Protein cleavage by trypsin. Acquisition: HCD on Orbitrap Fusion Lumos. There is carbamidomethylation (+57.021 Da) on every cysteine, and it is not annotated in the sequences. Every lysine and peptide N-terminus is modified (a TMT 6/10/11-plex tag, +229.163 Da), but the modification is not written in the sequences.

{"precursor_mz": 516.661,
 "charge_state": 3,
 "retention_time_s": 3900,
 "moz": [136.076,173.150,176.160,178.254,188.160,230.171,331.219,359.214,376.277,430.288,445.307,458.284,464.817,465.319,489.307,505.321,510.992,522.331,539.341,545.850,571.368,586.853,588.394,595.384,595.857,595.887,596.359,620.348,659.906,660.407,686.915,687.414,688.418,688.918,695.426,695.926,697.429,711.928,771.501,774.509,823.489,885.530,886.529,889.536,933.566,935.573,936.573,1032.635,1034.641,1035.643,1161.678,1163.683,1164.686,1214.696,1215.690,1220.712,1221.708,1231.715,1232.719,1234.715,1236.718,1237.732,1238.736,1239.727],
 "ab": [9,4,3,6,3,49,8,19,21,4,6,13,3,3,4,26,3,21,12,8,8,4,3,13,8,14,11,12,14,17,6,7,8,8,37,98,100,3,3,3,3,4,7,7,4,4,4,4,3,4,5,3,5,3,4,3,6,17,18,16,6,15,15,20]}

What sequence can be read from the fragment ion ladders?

Precursor at m/z 516.661 and 3+, hence neutral mass 1546.961 Da.

y ions read from the C-terminal end; the starting point is water plus a proton (19.018):
y1 376.277: +357.259 = K(+229.16)
y2 505.321: +129.044 = E
y3 620.348: +115.027 = D
Remaining mass between the last y ion and MH+: 927.62 = an unread stretch

With a proton (1.007) as the starting point, the b ladder from the N-terminus reads:
b1 359.214: +358.207 = E with the terminal +229.16
b2 458.284: +99.070 = V
b3 571.368: +113.084 = L/I

Joining the ladders at b 571.368 and y 620.348: 357.26 = K(+229.16)

Record: peptide EVLKDEK, matched; mass 1546.954 Da, calculated. The mass differences alone cannot distinguish L from I.

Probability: 0.99
Annotation: intact tag 230.171, a1 331.219, b1 359.214, y1 376.277, a2 430.288, b2 458.284, b4++ 464.817, b4++ isotope 465.319, y4++ 489.307, y2 505.321, b5++ 522.331, y5++ 545.850, b3 571.368, b6++ 586.853, y6++ 595.384, y6++ isotope 595.887, y3 620.348